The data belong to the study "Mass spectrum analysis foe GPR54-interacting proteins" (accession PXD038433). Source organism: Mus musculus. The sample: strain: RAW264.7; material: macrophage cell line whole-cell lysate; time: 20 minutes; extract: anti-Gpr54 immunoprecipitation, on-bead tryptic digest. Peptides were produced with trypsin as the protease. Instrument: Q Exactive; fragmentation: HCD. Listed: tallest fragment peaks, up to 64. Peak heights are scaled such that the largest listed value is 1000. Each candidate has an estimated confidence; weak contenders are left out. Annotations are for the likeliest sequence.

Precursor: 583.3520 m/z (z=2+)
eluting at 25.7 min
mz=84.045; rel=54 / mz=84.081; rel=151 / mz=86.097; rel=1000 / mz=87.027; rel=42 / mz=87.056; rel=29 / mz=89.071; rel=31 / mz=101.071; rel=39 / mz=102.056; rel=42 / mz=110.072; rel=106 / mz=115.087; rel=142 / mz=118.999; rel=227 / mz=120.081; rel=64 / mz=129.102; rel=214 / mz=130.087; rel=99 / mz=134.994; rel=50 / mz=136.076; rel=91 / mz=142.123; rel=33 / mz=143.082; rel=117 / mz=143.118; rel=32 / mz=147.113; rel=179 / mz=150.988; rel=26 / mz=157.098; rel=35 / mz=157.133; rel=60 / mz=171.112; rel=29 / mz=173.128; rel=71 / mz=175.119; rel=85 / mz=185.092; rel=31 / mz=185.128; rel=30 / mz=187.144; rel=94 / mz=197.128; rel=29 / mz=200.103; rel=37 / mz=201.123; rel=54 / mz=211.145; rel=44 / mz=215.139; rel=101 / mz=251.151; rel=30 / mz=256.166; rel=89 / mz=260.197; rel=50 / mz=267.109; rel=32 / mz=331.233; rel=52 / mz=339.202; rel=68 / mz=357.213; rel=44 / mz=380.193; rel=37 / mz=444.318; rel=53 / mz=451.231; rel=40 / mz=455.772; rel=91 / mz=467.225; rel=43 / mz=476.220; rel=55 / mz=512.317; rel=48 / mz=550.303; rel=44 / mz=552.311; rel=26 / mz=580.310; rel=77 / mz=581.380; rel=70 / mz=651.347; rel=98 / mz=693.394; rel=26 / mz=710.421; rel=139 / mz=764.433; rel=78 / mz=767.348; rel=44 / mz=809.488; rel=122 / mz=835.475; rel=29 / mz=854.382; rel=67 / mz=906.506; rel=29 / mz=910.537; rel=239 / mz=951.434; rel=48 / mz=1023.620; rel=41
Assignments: y1 +K at 147.113 | y2 +I at 260.197 | y3 +A at 331.233 | y4 +L at 444.318 | y5 +H at 581.380 | y6 +E at 710.421 | y7 +V at 809.488 | y8 +T at 910.537 | y8(2+) at 455.772 | y9 +I at 1023.620 | y9(2+) at 512.317 | b2 +AA at 143.082 | b3 +I at 256.166 | b4 +T at 357.213 | b8 at 835.475 | b9 +A at 906.506 | y1-H2O at 129.102 | y1-NH3 at 130.087 | y6-NH3 at 693.394 | b4-H2O at 339.202 | a2 at 115.087 | int AI-CO at 157.133 | int TV-CO at 173.128 | int AI at 185.128 | int IT-CO at 187.144 | int IT-H2O at 197.128 | int TV at 201.123 | int IT at 215.139 | int HL at 251.151 | int EH at 267.109 | int EHL at 380.193 | int EHLA at 451.231 | int TVEH at 467.225 | E-H2O immonium at 84.045 | K-NH3 immonium at 84.081 | L/I immonium at 86.097 | E immonium at 102.056 | H immonium at 110.072
Candidates:
  AAITVEHLAIK (high, 99%)
PTMs: none
Molecular formula: C53H92N14O15
Monoisotopic mass: 1164.6867 Da
Precursor mass error: +2.4 ppm
Share of listed intensity explained: 73%
Bond coverage: 9 of 10
From protein: Nucleolar RNA helicase 2 (Ddx21, Q9JIK5)
Precursor neutral mass: 1164.689 Da